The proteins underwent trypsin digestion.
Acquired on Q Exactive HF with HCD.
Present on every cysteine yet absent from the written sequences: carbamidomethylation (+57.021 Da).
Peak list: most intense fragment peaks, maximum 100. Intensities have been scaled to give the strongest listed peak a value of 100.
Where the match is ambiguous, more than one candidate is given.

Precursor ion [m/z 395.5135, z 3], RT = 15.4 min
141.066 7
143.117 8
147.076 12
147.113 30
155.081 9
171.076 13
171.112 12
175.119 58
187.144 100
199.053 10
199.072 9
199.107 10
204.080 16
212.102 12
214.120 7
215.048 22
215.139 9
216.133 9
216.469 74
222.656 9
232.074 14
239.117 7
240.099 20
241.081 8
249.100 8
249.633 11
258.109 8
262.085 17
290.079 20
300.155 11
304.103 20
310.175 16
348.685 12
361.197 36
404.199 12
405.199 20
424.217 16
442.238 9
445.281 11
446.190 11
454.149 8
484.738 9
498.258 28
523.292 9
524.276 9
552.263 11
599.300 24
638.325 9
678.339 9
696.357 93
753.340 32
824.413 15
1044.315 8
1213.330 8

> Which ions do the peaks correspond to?
y1 +R: 175.119
y2 +W: 361.197
y3 +H: 498.258
y3^2: 249.633
y4 +T: 599.300
y4^2: 300.155
y5 +P: 696.357
y5^2: 348.685
y6 +Q: 824.413
b2 +AC: 232.074
y5-H2O: 678.339
y6-NH3^2: 404.199
a2: 204.080

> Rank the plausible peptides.
ACEQPTHWR (0.99)

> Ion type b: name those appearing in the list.
b2.

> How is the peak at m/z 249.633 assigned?
Assignment for m/z 249.633: y3^2, i.e. the last 3 residues (HWR), charge 2+.